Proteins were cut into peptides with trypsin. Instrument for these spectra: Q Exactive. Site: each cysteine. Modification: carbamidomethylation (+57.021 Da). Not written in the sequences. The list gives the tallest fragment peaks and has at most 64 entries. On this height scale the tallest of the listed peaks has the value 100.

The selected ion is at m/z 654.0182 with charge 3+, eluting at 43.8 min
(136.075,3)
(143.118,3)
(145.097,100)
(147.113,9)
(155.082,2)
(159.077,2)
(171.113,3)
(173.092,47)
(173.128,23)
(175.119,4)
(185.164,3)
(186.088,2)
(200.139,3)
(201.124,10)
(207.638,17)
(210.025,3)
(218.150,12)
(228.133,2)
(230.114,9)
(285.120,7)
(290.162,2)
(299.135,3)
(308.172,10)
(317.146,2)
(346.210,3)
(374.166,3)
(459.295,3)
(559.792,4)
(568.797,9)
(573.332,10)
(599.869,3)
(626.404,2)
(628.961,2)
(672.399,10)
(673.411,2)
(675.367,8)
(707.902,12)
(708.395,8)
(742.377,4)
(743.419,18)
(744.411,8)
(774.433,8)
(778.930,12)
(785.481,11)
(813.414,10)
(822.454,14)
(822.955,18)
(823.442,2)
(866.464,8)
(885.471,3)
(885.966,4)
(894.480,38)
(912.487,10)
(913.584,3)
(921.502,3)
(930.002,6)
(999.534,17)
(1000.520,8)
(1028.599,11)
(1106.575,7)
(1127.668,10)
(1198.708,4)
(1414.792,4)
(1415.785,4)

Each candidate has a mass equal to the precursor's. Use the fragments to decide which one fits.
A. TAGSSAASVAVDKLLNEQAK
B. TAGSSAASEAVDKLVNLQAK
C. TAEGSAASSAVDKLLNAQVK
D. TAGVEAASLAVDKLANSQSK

B; TAGSSAASEAVDKLVNLQAK. Matches (b and y ions) = 13 for A, 22 for B, 11 for C and 5 for D.

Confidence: confident
Labelled peaks:
- 145.097: a2
- 173.092: b2
- 894.480: y18++
- 822.955: y16++ M+1
- 743.419: y14++
- 822.454: y16++
- 707.902: y13++
- 778.930: y15++
- 218.150: y2
- 1028.599: y9
- 785.481: y7
- 201.124: y2-NH3
- 672.399: y6
- 573.332: y5
- 1127.668: y10
- 147.113: y1
- 230.114: b3
- 930.002: y19++
- 1415.785: y13 M+1
- 1198.708: y11
- 1414.792: y13
- 885.966: y18-NH3++
- 742.377: b16-H2O++
- 921.502: y19-NH3++
- 143.118: AV-CO internal
- 346.210: y3
- 913.584: y8
- 885.471: y18-H2O++
- 599.869: y11++
- 200.139: y2-H2O
- 171.113: AV internal
- 459.295: y4
- 299.135: b4-H2O
- 228.133: NL internal
- 159.077: SA internal
- 317.146: b4
- 155.082: b2-H2O